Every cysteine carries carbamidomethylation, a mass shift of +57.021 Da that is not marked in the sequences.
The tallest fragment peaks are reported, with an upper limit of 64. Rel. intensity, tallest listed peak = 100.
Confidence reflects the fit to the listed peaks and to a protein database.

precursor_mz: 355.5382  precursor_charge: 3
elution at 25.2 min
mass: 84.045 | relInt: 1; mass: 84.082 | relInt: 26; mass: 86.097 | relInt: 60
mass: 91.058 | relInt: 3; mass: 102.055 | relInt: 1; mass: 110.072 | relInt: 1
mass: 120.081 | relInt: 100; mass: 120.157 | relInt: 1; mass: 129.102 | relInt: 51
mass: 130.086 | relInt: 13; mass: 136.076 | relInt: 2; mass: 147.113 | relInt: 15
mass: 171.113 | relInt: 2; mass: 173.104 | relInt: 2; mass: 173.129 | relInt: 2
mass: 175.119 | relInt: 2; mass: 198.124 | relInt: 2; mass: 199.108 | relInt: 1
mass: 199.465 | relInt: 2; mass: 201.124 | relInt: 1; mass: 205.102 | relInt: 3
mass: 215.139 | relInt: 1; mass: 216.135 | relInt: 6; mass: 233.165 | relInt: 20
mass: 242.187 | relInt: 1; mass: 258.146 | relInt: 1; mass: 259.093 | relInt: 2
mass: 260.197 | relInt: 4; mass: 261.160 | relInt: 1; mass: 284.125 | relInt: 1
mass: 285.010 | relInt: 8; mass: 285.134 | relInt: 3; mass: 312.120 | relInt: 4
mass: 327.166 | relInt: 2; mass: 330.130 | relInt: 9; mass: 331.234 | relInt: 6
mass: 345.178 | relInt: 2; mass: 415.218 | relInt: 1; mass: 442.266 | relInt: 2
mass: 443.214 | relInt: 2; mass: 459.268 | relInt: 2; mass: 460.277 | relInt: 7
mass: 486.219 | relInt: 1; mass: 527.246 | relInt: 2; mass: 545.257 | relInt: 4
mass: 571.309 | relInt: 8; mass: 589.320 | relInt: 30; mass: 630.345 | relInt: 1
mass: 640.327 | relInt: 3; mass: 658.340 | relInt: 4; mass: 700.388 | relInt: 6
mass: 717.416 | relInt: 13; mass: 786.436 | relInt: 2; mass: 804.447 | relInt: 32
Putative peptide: FISKEEALK, 0.99
Modifications: none
Elemental formula: C49H81N11O15
Theoretical neutral mass: 1063.5914 Da
Share of listed intensity explained: 90%
Source protein: Phospho-sugar mutase (pgcA, A0A0B7H150)
Protein positions: 192-200
Observed mass: 1063.593 Da
Residues the ladder does not order: none
Labelled peaks:
m/z 84.045: immonium E-H2O
m/z 84.082: immonium K-NH3
m/z 86.097: immonium L/I
m/z 102.055: immonium E
m/z 120.081: immonium F
m/z 129.102: y1-H2O
m/z 130.086: y1-NH3
m/z 147.113: y1
m/z 173.129: internal IS-CO
m/z 198.124: internal SK-H2O
m/z 201.124: internal IS
m/z 216.135: internal SK
m/z 233.165: a2
m/z 242.187: y2-H2O
m/z 258.146: internal KE
m/z 259.093: internal EE
m/z 260.197: y2
m/z 261.160: b2
m/z 312.120: internal EEA-H2O
m/z 327.166: internal SKE-H2O
m/z 330.130: internal EEA
m/z 331.234: y3
m/z 345.178: internal SKE
m/z 442.266: y4-H2O
m/z 443.214: internal EEAL
m/z 459.268: y8++
m/z 460.277: y4
m/z 571.309: y5-H2O
m/z 589.320: y5
m/z 700.388: y6-NH3
m/z 717.416: y6
m/z 786.436: y7-H2O
m/z 804.447: y7

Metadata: The proteins had been digested by trypsin. The instrument used was Q Exactive.